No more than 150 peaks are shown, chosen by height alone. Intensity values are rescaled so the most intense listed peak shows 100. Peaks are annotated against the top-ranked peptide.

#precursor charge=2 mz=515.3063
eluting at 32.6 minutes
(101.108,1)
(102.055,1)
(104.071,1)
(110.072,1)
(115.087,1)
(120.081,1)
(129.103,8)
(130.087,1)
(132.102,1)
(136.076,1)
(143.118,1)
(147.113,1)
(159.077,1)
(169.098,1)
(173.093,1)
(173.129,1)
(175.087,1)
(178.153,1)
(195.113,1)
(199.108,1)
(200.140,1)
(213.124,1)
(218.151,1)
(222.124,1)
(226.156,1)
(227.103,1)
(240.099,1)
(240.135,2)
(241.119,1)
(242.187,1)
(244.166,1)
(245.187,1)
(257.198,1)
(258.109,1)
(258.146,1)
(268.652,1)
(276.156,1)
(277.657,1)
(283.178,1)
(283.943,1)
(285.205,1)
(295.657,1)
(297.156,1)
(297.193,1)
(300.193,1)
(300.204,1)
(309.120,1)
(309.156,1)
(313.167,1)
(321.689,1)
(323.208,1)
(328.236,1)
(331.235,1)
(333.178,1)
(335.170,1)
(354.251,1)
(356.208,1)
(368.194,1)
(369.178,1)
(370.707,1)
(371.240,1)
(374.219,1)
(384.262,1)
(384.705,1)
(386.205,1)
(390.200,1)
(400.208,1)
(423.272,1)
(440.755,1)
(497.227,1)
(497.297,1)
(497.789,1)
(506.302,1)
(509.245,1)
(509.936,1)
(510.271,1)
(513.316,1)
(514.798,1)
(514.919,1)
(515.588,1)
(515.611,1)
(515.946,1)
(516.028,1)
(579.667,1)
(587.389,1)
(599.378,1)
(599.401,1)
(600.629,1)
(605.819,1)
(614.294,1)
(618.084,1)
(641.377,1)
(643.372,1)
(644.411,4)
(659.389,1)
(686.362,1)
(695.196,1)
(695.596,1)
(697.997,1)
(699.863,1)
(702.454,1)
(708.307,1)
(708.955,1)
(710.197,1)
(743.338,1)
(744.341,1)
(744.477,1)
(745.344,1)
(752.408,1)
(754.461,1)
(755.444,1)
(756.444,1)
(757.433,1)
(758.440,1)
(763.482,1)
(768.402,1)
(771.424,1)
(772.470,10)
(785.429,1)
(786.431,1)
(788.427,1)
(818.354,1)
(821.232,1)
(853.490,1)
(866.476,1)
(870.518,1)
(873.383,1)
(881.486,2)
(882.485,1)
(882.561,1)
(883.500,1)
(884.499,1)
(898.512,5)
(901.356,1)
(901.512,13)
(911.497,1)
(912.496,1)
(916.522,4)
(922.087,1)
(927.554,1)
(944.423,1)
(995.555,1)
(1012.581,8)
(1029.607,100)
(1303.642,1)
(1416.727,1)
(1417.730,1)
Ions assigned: y1 132.102, y2 245.187, y5 587.389, y6 644.411, y7 772.470, y8 901.512, b2 258.146, b3 386.205, b6 686.362, b7 785.429, b8 898.512, y7-H2O 754.461, y7-NH3 755.444, y8-H2O 883.500, b2-H2O 240.135, b2-NH3 241.119, b3-H2O 368.194, b3-NH3 369.178, b6-NH3++ 335.170, b7-NH3 768.402, b7-NH3++ 384.705, b8-NH3 881.486, b8-H2O++ 440.755, a1 101.108, a7 757.433, a8 870.518, precursor-H2O++ 506.302, precursor 1029.607, immonium E 102.055, y7-NH3 isotope 756.444, a7 isotope 758.440, b7 isotope 786.431, b8-NH3 isotope 882.485, y8-H2O isotope 884.499
Peptide: KEQGSRVLI - firm
Mods: none
Elemental formula: C44H80N14O14
Calculated monoisotopic mass: 1028.5978 Da
Share of listed intensity explained: 77%
Bond coverage: 7 of 8
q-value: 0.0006
Stretches of unproven order: S5-R6

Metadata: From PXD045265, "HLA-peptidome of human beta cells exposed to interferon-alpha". organism=Homo sapiens. The sample: strain: ECN90 beta-cell line; material: pancreatic beta cells; treatment: interferon-alpha; fraction: odd HPLC fractions pool. No protease was added before measurement. Data were collected on Q Exactive HF.